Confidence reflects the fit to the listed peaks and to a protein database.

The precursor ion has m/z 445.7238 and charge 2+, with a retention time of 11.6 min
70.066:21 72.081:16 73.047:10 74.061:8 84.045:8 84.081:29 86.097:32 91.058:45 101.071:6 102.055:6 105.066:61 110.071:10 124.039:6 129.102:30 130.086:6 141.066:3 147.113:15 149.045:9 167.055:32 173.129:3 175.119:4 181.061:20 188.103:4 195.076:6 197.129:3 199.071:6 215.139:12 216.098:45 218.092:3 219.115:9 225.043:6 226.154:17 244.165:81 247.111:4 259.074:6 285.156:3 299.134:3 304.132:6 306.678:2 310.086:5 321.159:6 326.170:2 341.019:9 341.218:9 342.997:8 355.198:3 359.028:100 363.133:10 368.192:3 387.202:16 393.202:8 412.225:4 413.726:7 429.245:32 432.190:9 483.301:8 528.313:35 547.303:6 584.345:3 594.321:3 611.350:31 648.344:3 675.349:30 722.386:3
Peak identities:
y(1)	147.11
y(2)	244.17
y(4)	429.25
y(5)	528.31
y(6)	675.35
b(2)	216.10
b(3)	363.13
y(1)-H2O	129.10
y(1)-NH3	130.09
y(2)-H2O	226.15
y(3)-NH3	355.20
y(6)-CH4SO	611.35
b(2)-NH3	199.07
b(3)-CH4SO	299.13
a(2)	188.10
parent-CH4SO^2	413.73
int VGQ	285.16
int M[+15.9949]VG	304.13
int QM[+15.9949]VG	432.19
immonium P	70.07
immonium V	72.08
immonium Q-NH3	84.05
immonium K-NH3	84.08
immonium Q	101.07
Rank 1: SQM[+15.9949]VGQPK
Est. probability: 99%
Modified residues: oxidation on M3; Matched intensity: 48%; Bonds covered: 5 of 7; Measured neutral mass: 889.433 Da

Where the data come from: Sample species: Mytilus edulis. The sample: material: digestive gland mitochondria; extract: phosphoprotein enrichment; treatment: hypoxia-reoxygenation (10 min anoxia, 15 min reoxygenation). The digest was prepared with trypsin. Instrument used: Q Exactive.